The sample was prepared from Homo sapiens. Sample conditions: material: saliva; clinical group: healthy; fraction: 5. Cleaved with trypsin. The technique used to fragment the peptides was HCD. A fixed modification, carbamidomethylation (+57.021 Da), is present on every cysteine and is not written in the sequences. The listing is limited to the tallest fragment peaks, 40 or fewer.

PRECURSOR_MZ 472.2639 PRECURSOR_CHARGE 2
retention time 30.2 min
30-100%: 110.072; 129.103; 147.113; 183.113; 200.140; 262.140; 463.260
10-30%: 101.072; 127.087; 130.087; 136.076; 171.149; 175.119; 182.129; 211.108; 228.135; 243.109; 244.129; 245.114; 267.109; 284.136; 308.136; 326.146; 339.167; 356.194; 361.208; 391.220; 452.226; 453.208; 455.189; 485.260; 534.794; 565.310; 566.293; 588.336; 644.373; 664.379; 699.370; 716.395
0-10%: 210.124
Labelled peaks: 101.072 (a1); 129.103 (y1-H2O); 130.087 (y1-NH3); 147.113 (y1); 200.140 (a2); 210.124 (b2-H2O); 211.108 (b2-NH3); 228.135 (b2); 243.109 (int(QN)); 244.129 (y2-H2O); 245.114 (y2-NH3); 262.140 (y2); 339.167 (b3-NH3); 356.194 (b3); 361.208 (y3); 452.226 (b4-H2O); 453.208 (b4-NH3); 463.260 (p-H2O^2+); 565.310 (b5-H2O); 566.293 (b5-NH3); 588.336 (y5); 664.379 (b6-H2O); 699.370 (y6-NH3); 716.395 (y6)
Rank 1: QVQNLVN(deam)K
Confidence: very strong, 99%
Formula: C40H70N12O14
Precursor mass error: -0.2 ppm
Cleavages seen: 5 of 7
Protein: Desmoplakin (DSP, P15924)
Order not fixed by the main ion series: Q1-V2, N4-L5